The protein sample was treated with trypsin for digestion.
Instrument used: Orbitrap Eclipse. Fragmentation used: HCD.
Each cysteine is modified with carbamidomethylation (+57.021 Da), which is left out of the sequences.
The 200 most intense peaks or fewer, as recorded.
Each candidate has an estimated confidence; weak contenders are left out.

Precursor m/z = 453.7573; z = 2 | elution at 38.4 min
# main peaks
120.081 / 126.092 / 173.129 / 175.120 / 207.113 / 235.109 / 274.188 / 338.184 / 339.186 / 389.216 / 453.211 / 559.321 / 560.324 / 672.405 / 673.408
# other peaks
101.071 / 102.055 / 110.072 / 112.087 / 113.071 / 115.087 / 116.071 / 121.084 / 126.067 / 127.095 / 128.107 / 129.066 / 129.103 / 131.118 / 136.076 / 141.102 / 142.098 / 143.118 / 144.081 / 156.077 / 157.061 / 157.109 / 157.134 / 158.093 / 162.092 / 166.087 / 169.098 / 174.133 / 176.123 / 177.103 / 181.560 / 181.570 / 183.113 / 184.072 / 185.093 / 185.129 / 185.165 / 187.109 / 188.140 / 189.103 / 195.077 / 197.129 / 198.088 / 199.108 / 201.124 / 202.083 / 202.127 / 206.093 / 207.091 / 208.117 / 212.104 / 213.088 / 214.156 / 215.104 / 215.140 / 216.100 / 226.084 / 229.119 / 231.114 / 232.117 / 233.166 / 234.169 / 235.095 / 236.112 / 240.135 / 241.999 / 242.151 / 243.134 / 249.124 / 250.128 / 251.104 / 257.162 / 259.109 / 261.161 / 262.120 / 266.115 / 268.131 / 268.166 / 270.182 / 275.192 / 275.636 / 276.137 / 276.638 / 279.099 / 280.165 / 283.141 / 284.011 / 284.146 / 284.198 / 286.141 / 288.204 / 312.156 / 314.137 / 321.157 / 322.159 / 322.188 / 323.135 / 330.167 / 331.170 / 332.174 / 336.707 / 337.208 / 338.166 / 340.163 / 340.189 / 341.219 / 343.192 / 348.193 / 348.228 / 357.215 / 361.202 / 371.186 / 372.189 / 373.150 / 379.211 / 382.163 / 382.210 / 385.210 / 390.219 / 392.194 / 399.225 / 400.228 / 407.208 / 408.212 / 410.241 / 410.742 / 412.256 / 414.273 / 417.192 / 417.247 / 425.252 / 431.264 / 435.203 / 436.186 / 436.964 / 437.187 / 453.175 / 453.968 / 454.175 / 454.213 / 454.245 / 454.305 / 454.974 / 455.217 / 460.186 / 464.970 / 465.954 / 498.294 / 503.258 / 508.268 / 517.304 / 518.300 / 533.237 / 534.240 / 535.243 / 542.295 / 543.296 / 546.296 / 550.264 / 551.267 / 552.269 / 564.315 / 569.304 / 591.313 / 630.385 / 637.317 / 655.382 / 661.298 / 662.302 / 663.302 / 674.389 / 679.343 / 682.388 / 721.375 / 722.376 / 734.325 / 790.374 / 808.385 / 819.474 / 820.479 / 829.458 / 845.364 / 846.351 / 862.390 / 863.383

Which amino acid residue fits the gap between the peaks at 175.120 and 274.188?
The gap comes to 99.068. The residue that fits is valine (V), residue mass 99.068.

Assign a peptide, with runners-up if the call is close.
SFIK[Acetyl]DVR
Assignment confidence: very high

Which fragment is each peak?
207.113 a2
672.405 y5
559.321 y4
274.188 y2
673.408 y5 isotope
175.120 y1
235.109 b2
126.092 imm K(ac)-NH3
120.081 imm F
389.216 y3
560.324 y4 isotope
336.707 y5²⁺
208.117 a2 isotope
233.166 int. FI-CO
275.192 y2 isotope
284.198 int. IK[Acetyl]
399.225 int. IK[Acetyl]D
286.141 int. K[Acetyl]D
158.093 y1-NH3
542.295 y4-NH3
337.208 y5²⁺ isotope
819.474 y6
143.118 imm K(ac)
257.162 y2-NH3
372.189 y3-NH3
236.112 b2 isotope
655.382 y5-NH3
410.241 y6²⁺
280.165 y4²⁺
390.219 y3 isotope
121.084 imm F isotope
385.210 int. K[Acetyl]DV
176.123 y1 isotope
348.193 b3
127.095 imm K(ac)-NH3 isotope
261.161 int. FI
112.087 imm R-NH3
498.294 int. IK[Acetyl]DV
820.479 y6 isotope
410.742 y6²⁺ isotope
234.169 int. FI-CO isotope
400.228 int. IK[Acetyl]D isotope
187.109 int. DV-CO
215.104 int. DV
543.296 y4-NH3 isotope
546.296 int. FIK[Acetyl]D
431.264 int. FIK[Acetyl]
157.109 y1-H2O
518.300 b4

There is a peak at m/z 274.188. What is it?
The ion y2 accounts for m/z 274.188: the last 2 residues (VR), charge 1+.

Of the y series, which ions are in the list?
y1, y2, y3, y4, y5 and y6.

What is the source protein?
AP-1 complex subunit gamma-1 (APL4, Q12028), residues 7 to 13.

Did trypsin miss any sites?
No.